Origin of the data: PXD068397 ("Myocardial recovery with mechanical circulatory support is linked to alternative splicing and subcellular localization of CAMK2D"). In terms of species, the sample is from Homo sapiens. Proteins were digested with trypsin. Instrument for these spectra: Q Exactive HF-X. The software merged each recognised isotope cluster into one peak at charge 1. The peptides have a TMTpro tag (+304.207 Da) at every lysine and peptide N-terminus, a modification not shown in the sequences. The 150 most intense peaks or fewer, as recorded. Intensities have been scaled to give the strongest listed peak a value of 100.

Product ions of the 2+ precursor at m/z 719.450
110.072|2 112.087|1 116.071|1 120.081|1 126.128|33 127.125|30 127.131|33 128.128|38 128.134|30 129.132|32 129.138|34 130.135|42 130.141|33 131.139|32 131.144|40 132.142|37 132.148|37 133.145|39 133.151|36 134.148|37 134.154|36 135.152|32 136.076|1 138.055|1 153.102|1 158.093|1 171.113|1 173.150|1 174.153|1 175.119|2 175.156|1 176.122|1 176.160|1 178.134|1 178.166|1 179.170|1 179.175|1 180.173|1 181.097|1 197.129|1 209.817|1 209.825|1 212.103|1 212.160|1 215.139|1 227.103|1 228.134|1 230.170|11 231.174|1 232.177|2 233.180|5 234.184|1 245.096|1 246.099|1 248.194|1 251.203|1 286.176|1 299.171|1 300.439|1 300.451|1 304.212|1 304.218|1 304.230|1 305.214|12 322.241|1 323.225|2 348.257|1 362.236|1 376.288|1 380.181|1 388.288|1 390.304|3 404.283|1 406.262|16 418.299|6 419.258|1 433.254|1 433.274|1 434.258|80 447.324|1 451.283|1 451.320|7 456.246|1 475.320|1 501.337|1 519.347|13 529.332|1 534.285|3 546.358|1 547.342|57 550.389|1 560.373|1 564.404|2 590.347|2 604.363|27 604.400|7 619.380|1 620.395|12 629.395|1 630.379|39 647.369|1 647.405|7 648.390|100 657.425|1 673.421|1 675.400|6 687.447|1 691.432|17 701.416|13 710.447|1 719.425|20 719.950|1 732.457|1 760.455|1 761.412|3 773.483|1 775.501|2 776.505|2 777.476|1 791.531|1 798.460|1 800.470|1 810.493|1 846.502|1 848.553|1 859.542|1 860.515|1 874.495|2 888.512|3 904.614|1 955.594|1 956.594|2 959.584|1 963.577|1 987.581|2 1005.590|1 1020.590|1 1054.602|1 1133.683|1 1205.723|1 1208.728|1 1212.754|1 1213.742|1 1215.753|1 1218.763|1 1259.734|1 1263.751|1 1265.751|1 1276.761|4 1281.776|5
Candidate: GLDGLQVK
Estimated confidence: strong
Alternatives: nothing close
PTMs: only the fixed ones; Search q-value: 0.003; Protein: Protein FAM185A (FAM185A, Q8N0U4); Location: 114-121; Taxon: Homo sapiens
Peak annotations:
reporter	126.128
reporter	127.125
reporter	127.131
reporter	128.128
reporter	128.134
reporter	129.132
reporter	129.138
reporter	130.135
reporter	130.141
reporter	131.139
reporter	131.144
reporter	132.142
reporter	132.148
reporter	133.145
reporter	133.151
reporter	134.148
reporter	134.154
reporter	135.152
tag ion	305.214
b1	362.236
a2	447.324
y1	451.320
b2	475.320
y2	550.389
b3	590.347
b4	647.369
parent-H2O++	710.447
a5	732.457
b5	760.455
y4	791.531
y5	848.553
a6	860.515
b6	888.512
a7	959.584
y6	963.577
b7	987.581